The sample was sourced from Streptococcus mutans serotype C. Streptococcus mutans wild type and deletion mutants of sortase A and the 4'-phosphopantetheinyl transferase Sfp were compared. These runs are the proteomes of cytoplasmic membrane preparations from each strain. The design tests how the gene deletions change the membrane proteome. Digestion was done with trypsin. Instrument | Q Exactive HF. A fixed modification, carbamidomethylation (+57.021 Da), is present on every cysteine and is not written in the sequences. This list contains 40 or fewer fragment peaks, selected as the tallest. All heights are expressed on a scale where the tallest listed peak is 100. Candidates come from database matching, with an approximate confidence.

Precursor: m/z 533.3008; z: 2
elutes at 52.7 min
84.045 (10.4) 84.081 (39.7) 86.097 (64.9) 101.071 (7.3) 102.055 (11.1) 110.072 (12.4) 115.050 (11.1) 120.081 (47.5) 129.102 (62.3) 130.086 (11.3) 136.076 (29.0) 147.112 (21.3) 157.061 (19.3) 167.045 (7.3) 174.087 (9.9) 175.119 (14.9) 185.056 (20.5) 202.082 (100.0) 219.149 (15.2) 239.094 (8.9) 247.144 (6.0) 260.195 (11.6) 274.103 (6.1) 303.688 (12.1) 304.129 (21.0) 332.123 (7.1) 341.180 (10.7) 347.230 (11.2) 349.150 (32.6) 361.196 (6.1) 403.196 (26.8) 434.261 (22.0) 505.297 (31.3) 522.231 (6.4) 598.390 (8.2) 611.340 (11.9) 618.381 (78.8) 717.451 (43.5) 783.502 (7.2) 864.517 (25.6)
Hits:
* SNFVLASSLK, probability 99%
Calculated monoisotopic mass: 1064.5866 Da
Precursor error: +0.4 ppm
Bond coverage: 8 of 9
From protein: BMP family protein (lpp, Q4U3W7)
Measured neutral mass: 1064.587 Da
Residues whose order the peaks leave open: S1-N2
Peak assignments: imm. K-NH3 at 84.08 | imm. L/I at 86.10 | imm. F at 120.08 | y1-H2O at 129.10 | y1-NH3 at 130.09 | y1 at 147.11 | a2 at 174.09 | b2-NH3 at 185.06 | b2 at 202.08 | internal FV-CO at 219.15 | internal FV at 247.14 | y2 at 260.20 | b3-NH3 at 332.12 | y3 at 347.23 | b3 at 349.15 | y4 at 434.26 | y5 at 505.30 | y6 at 618.38 | y7 at 717.45 | y8 at 864.52